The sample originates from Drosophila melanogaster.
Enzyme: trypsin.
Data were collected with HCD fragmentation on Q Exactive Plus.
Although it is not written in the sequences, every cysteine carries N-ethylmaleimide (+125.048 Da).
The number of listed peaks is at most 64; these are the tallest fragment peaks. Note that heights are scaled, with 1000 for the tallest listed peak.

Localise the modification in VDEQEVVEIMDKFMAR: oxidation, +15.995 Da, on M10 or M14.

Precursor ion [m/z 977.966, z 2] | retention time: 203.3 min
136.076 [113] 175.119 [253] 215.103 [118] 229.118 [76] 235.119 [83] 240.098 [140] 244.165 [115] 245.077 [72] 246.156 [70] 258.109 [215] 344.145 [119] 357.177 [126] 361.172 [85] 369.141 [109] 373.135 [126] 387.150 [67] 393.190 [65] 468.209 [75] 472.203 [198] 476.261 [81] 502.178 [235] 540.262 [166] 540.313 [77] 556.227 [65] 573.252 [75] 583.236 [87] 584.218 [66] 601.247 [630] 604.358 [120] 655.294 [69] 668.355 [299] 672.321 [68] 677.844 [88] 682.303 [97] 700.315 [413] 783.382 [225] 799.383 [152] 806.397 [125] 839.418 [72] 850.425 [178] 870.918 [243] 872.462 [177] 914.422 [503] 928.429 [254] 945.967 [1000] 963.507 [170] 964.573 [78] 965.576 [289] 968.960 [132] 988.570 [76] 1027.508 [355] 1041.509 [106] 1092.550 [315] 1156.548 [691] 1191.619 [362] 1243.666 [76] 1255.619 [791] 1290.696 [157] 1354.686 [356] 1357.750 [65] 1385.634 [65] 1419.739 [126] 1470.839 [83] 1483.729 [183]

A fit to y4 at 540.262, y5 at 668.355 and y6 at 783.382 is obtained with M14 and not with M10. The peptide is VDEQEVVEIMDKFM(ox)AR; the site is M14.

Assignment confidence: 99%
Explained peaks: 175.12 -> y1, 215.10 -> b2, 229.12 -> internal EV, 240.10 -> internal EQ-H2O, 245.08 -> internal DE, 246.16 -> y2, 258.11 -> internal EQ, 344.15 -> b3, 357.18 -> internal QEV, 369.14 -> internal EQE-H2O, 373.14 -> internal DEQ, 387.15 -> internal EQE, 393.19 -> y3, 472.20 -> b4, 476.26 -> y4-CH4SO, 502.18 -> internal DEQE, 540.26 -> y4, 573.25 -> a5, 583.24 -> b5-H2O, 584.22 -> b5-NH3, 601.25 -> b5, 604.36 -> y5-CH4SO, 668.36 -> y5, 672.32 -> a6, 677.84 -> y11++, 682.30 -> b6-H2O, 700.32 -> b6, 783.38 -> y6, 799.38 -> b7, 806.40 -> y13++, 850.43 -> y7-CH4SO, 870.92 -> y14++, 914.42 -> y7, 928.43 -> b8, 945.97 -> precursor-CH4SO++, 963.51 -> y8-CH4SO, 968.96 -> precursor-H2O++, 1027.51 -> y8, 1041.51 -> b9, 1092.55 -> y9-CH4SO, 1156.55 -> y9, 1191.62 -> y10-CH4SO, 1255.62 -> y10, 1354.69 -> y11, 1419.74 -> y12-CH4SO, 1483.73 -> y12